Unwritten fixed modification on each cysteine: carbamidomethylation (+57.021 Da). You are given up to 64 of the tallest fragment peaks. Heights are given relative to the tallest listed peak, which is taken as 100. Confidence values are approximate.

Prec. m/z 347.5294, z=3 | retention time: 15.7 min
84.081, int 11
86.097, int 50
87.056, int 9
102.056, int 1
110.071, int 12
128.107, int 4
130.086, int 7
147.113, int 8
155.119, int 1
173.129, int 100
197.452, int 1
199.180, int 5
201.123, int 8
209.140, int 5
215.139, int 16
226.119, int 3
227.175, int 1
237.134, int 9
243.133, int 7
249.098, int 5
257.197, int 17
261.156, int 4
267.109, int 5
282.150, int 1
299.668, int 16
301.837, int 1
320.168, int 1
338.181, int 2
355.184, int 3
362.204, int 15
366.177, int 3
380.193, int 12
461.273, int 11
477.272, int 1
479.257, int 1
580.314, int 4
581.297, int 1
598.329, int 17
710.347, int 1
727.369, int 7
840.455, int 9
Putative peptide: SLLEHVTNK, 99%
Molecular formula: C45H77N13O15
Calculated monoisotopic mass: 1039.5662 Da
Error: +0.2 ppm
Intensity explained: 92%
Bonds covered: 8 of 8
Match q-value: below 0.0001
Source protein: Trehalose-6-phosphate phosphatase (SMACR_07606, A0A8S9A197)
Taxon: Sordaria macrospora
Observed mass: 1039.566 Da
Stretches of unproven order: none
Identified fragments:
* 84.08 = imm(K-NH3)
* 86.10 = imm(L/I)
* 87.06 = imm(N)
* 102.06 = imm(E)
* 110.07 = imm(H)
* 130.09 = y1-NH3
* 147.11 = y1
* 173.13 = a2
* 199.18 = int LL-CO
* 201.12 = b2
* 209.14 = int HV-CO
* 215.14 = int LE-CO
* 227.18 = int LL
* 237.13 = int HV
* 243.13 = int LE
* 249.10 = int EH-H2O
* 261.16 = y2
* 267.11 = int EH
* 299.67 = y5^2+
* 338.18 = int HVT
* 355.18 = y6-H2O^2+
* 362.20 = y3
* 366.18 = int EHV
* 380.19 = int LEH
* 461.27 = y4
* 477.27 = y8^2+
* 479.26 = int LEHV
* 580.31 = b5
* 581.30 = y5-NH3
* 598.33 = y5
* 710.35 = y6-NH3
* 727.37 = y6
* 840.46 = y7

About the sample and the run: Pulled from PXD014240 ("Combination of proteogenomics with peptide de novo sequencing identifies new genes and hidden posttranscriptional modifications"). The material is from Sordaria macrospora. Experimental condition: strain: R19027 (wild type); genotype: wild type; genome: PRJNA391581; material: mycelium; time: 7 days; medium: BMM liquid medium; method: trypsin digestion, pH 8. Digested with trypsin.